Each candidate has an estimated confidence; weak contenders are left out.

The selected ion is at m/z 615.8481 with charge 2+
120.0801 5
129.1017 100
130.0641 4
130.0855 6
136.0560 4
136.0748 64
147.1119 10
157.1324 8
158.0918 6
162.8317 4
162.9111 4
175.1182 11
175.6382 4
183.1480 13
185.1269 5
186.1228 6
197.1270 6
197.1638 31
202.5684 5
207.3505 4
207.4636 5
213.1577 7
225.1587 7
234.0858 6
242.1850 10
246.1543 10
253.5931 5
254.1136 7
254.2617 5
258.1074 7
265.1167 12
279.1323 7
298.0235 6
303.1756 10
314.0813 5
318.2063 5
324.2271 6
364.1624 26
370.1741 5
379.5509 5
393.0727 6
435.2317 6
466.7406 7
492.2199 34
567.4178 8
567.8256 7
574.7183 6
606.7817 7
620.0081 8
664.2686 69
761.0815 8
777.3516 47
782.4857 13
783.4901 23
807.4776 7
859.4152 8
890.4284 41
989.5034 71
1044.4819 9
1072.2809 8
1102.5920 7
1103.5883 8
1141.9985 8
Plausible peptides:
1. KLVIIGDGAC(cam)GK | weak, 50%
2. KIVILGDGAC(cam)GK | weak, 50%
Identified fragments (top candidate): y1-H2O = 129.1017; y1-NH3 = 130.0855; y1 = 147.1119; y2-H2O = 186.1228; b2-NH3 = 225.1587; b2 = 242.1850; b3-NH3 = 324.2271; y3 = 364.1624; y5 = 492.2199; b5 = 567.4178; y7 = 664.2686; y8 = 777.3516; y9 = 890.4284; y10 = 989.5034; y11 = 1102.5920; y11 iso1 = 1103.5883

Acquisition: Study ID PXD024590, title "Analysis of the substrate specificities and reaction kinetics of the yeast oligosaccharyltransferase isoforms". The sample originates from Saccharomyces cerevisiae. Conditions of this sample: strain: BY4742 derivative; material: purified oligosaccharyltransferase complex; genotype: OST3 complex only (ost6 deletion, OST3 overexpression, OST4-1D4 tag); extract: tryptic peptides, EndoH deglycosylated. Peptides were generated by digestion with trypsin. Mass spectrometer: Q Exactive. Fragmentation method: HCD.